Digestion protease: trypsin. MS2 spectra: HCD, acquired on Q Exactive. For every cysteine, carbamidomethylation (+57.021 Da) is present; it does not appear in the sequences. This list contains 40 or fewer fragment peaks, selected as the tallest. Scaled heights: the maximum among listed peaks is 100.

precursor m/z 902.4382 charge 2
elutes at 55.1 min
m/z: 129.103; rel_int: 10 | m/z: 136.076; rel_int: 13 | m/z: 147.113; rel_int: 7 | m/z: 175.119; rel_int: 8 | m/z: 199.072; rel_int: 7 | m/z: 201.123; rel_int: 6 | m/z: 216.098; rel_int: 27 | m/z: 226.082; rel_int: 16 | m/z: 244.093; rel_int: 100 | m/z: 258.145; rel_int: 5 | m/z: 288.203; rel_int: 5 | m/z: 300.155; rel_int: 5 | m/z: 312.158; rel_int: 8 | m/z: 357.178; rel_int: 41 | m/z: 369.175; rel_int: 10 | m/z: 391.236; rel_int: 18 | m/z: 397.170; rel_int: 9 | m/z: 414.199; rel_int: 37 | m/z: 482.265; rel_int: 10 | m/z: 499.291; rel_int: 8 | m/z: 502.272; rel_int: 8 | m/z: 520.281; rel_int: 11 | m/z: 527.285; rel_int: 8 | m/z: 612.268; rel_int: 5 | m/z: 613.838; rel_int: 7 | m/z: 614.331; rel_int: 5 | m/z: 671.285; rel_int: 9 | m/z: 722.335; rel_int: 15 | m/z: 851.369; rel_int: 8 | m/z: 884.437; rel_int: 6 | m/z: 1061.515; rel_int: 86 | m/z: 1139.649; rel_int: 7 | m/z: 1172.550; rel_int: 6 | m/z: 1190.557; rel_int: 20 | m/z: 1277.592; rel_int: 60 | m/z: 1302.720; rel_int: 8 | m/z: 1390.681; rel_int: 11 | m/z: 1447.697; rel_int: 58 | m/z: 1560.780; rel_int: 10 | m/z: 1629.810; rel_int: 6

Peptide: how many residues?
Its length is 16 residues.

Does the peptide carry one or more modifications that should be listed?
No.

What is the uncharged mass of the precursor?
1802.862 Da. Working: subtract the proton mass 1.00728 from the m/z, then multiply by 2.

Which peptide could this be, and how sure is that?
NEIGLSEPLESDEPFK (very strong)

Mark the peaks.
  129.103 y1-H2O
  147.113 y1
  201.123 internal LS
  216.098 a2
  226.082 b2-H2O
  244.093 b2
  258.145 internal GLS
  300.155 internal EIG
  357.178 b3
  391.236 y3
  397.170 b4-NH3
  414.199 b4
  499.291 a5
  502.272 y4-H2O
  520.281 y4
  527.285 b5
  671.285 internal PLESDE
  722.335 y6
  1061.515 y9
  1172.550 y10-H2O
  1190.557 y10
  1277.592 y11
  1390.681 y12
  1447.697 y13
  1560.780 y14

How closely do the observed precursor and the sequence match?
The m/z calculates to 902.4360, so the error is +2.5 ppm.

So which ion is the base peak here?
m/z 244.093 = b2; the first 2 residues (NE), charge 1+.

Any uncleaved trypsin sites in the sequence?
There are none.

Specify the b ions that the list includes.
b2, b3, b4 and b5.